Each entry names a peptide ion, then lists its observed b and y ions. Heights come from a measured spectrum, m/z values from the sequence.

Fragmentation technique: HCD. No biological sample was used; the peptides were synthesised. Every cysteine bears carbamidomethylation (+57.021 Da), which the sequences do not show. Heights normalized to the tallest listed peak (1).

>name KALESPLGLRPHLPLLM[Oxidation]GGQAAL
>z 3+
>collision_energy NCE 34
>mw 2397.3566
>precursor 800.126
| No. | peak_mz | rel_int | assignment |
| ----- | ----- | ----- | ----- |
| 1 | 132.102 | 0.320 | y1 |
| 2 | 200.139 | 0.150 | b2 |
| 3 | 203.139 | 0.340 | y2 |
| 4 | 274.176 | 0.070 | y3 |
| 5 | 313.223 | 0.120 | b3 |
| 6 | 442.266 | 0.090 | b4 |
| 7 | 529.298 | 0.140 | b5 |
| 8 | 533.324 | 0.100 | b10++ |
| 9 | 650.380 | 0.310 | b12++ |
| 10 | 706.922 | 1.000 | b13++ |
| 11 | 755.449 | 0.210 | b14++ |
| 12 | 811.991 | 0.620 | b15++ |
| 13 | 868.533 | 0.510 | b16++ |
| 14 | 909.540 | 0.030 | b9 |
| 15 | 935.540 | 0.030 | y18++ |
| 16 | 942.050 | 0.160 | b17++ |
| 17 | 970.561 | 0.040 | b18++ |
| 18 | 986.534 | 0.040 | y10 |
| 19 | 999.072 | 0.300 | b19++ |
| 20 | 1063.101 | 0.080 | b20++ |
| 21 | 1098.620 | 0.030 | b21++ |
| 22 | 1099.618 | 0.030 | y11 |
| 23 | 1299.753 | 0.030 | b12 |
| 24 | 1412.837 | 0.070 | b13 |

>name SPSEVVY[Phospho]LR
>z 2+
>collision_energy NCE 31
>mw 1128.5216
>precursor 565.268
| No. | peak_mz | rel_int | assignment |
| ----- | ----- | ----- | ----- |
| 1 | 175.119 | 0.110 | y1 |
| 2 | 185.092 | 0.490 | b2 |
| 3 | 272.124 | 0.130 | b3 |
| 4 | 288.203 | 0.070 | y2 |
| 5 | 315.654 | 0.030 | y4++ |
| 6 | 365.188 | 0.060 | y5++ |
| 7 | 401.167 | 0.240 | b4 |
| 8 | 500.235 | 0.110 | b5 |
| 9 | 521.752 | 0.540 | y8++ |
| 10 | 531.233 | 0.380 | y3 |
| 11 | 599.304 | 0.020 | b6 |
| 12 | 630.301 | 1.000 | y4 |
| 13 | 729.370 | 0.910 | y5 |
| 14 | 858.412 | 0.290 | y6 |
| 15 | 945.444 | 0.970 | y7 |
| 16 | 955.417 | 0.040 | b8 |
| 17 | 1042.497 | 0.020 | y8 |

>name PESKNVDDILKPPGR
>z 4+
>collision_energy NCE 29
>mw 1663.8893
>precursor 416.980
| No. | peak_mz | rel_int | assignment |
| ----- | ----- | ----- | ----- |
| 1 | 175.119 | 0.110 | y1 |
| 2 | 213.627 | 0.400 | y4++ |
| 3 | 227.103 | 0.080 | b2 |
| 4 | 232.140 | 0.020 | y2 |
| 5 | 277.674 | 0.050 | y5++ |
| 6 | 278.640 | 0.020 | b5++ |
| 7 | 314.135 | 0.020 | b3 |
| 8 | 328.174 | 0.020 | b6++ |
| 9 | 329.193 | 0.530 | y3 |
| 10 | 385.688 | 0.070 | b7++ |
| 11 | 390.758 | 0.020 | y7++ |
| 12 | 426.246 | 1.000 | y4 |
| 13 | 442.230 | 0.030 | b4 |
| 14 | 443.201 | 0.250 | b8++ |
| 15 | 446.242 | 0.060 | b12+++ |
| 16 | 448.272 | 0.050 | y8++ |
| 17 | 480.272 | 0.060 | y13+++ |
| 18 | 499.743 | 0.070 | b9++ |
| 19 | 505.785 | 0.090 | y9++ |
| 20 | 523.286 | 0.010 | y14+++ |
| 21 | 554.341 | 0.140 | y5 |
| 22 | 555.319 | 0.060 | y10++ |
| 23 | 612.341 | 0.050 | y11++ |
| 24 | 655.341 | 0.020 | b6 |
| 25 | 667.425 | 0.050 | y6 |
| 26 | 676.388 | 0.020 | y12++ |
| 27 | 885.395 | 0.130 | b8 |
| 28 | 998.479 | 0.090 | b9 |
| 29 | 1111.563 | 0.020 | b10 |